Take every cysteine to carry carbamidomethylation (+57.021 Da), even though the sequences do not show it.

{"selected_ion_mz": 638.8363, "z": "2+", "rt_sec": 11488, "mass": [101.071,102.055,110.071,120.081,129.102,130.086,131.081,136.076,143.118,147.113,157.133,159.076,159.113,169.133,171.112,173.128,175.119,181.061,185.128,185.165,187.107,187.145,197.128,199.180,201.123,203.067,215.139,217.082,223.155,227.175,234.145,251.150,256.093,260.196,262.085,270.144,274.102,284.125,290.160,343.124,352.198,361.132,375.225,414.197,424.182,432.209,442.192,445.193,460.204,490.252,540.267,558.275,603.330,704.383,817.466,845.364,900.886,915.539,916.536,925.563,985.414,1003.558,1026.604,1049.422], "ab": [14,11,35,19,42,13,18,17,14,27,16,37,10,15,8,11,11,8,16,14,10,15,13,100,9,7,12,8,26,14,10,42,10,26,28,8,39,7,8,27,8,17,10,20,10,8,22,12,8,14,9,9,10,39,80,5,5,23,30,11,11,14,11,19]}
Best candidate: TGDSVITIDDLK - confident
Modifications: none
Chemical formula: C54H93N13O22
Monoisotopic mass: 1275.6558 Da
Explained intensity: 43%
Bond coverage: 10 of 11
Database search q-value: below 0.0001
Protein: EF-hand domain-containing protein (TRIADDRAFT_28500, B3S3S6)
Protein positions: 126-137
Neutral mass: 1275.658 Da
Stretches of unproven order: T1-G2
Marked peaks: 817.47 y7, 129.10 y1-H2O, 704.38 y6, 274.10 b3, 159.08 b2, 916.54 y8, 343.12 b4-H2O, 147.11 y1, 260.20 y2, 442.19 b5-H2O, 131.08 a2, 361.13 b4, 1003.56 y9, 490.25 y4, 130.09 y1-NH3, 445.19 internal TIDD, 603.33 y5, 375.23 y3, 256.09 b3-H2O, 432.21 a5, 460.20 b5

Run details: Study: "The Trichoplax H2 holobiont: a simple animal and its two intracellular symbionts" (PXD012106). The sample was prepared from Trichoplax sp. H2. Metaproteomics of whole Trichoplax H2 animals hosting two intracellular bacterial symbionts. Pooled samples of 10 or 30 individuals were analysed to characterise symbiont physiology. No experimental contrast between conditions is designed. Proteins were subjected to digestion with trypsin. Fragmentation was carried out by HCD, with Q Exactive as the instrument.